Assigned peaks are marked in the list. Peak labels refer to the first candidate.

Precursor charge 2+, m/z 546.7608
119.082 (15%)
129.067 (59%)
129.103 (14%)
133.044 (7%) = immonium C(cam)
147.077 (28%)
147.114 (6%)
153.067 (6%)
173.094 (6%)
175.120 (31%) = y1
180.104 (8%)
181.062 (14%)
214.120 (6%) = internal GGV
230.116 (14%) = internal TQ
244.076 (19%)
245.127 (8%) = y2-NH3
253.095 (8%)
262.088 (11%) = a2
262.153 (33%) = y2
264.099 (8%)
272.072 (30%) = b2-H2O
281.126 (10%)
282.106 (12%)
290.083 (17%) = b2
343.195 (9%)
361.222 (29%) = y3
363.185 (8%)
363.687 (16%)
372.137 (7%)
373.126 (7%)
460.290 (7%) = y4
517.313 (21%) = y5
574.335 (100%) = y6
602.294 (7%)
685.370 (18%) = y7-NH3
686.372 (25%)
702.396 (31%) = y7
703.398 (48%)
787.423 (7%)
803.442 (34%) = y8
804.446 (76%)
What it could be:
* EC[Carbamidomethyl]TQGGVVSR [99%]
Error: +3.7 ppm
Explained intensity: 48%
Cleavages seen: 8 of 9
Source protein: CCHC-type domain-containing protein (692655, A0A8R2G7H9)
Location: 28-37
Taxon: Bombyx mori
Neutral mass: 1091.507 Da
Order not fixed by the main ion series: E1-C2

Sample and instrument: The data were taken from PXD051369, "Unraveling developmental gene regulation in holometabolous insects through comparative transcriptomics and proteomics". The material is from Bombyx mori. Proteolysis was carried out with trypsin. Fragment spectra were generated by HCD and measured on Orbitrap Exploris 480.